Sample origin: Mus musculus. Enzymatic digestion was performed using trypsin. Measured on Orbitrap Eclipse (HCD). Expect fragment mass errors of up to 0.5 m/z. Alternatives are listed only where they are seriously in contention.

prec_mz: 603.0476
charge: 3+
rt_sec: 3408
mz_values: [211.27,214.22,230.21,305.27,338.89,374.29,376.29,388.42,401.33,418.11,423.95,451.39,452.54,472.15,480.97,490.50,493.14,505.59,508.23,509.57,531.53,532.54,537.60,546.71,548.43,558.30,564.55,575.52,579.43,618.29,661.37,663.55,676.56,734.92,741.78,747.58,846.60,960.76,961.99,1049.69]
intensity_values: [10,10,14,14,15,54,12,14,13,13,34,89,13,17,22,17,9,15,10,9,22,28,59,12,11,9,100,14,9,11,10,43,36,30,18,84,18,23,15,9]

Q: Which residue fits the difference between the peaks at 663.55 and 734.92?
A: Delta = 71.37; match: alanine (A) (residue mass 71.04).

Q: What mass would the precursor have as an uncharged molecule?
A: 1806.121 Da, found by subtracting 1.00728 from the m/z and multiplying the difference by 3.

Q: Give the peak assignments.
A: 451.39 [y1]; 564.55 [y2]; 663.55 [y3]; 734.92 [y4]; 505.59 [b2]; 676.56 [b4]; 747.58 [b5]; 846.60 [b6]; 423.95 [b6²⁺]; 960.76 [b7]; 480.97 [b7²⁺]; 537.60 [b8²⁺]; 472.15 [b7-H2O²⁺]; 452.54 [y1+i]

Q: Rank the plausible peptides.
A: (tmtpro)-SLGNAVNLAVLK(tmtpro) (confident)

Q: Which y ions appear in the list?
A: y1, y2, y3 and y4.